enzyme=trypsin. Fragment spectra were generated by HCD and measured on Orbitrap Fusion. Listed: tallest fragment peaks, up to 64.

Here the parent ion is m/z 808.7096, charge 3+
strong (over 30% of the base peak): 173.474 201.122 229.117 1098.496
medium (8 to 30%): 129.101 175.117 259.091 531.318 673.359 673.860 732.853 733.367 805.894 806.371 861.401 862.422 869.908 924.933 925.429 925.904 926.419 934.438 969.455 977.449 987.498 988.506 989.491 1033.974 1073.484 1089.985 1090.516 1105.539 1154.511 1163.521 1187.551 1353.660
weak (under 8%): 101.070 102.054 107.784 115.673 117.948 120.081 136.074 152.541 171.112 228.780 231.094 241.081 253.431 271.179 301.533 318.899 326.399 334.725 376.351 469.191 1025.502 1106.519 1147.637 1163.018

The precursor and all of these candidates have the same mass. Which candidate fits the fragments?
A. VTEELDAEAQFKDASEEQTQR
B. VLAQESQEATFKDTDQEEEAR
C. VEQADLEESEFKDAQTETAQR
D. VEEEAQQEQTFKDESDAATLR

Option D. Ion types: b and y; matched: 3 for A, 3 for B, 4 for C and 12 for D.

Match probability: 0.99
Fragment assignments: y1 175.12, y5 531.32, y8 862.42, y9 977.45, y10 1105.54, y12 1353.66, y15++ 869.91, y17++ 969.46, y18++ 1033.97, y19++ 1098.50, y20++ 1163.02, b2 229.12, y2-NH3 271.18, y13-NH3++ 732.85, y15-NH3++ 861.40, y16-H2O++ 924.93, y16-NH3++ 925.43, y19-NH3++ 1089.99, y20-NH3++ 1154.51, b4-H2O 469.19, a2 201.12, int. EE-CO 231.09, int. EE-H2O 241.08, int. EE 259.09, immonium Q 101.07, immonium E 102.05, immonium F 120.08, y20++ M+1 1163.52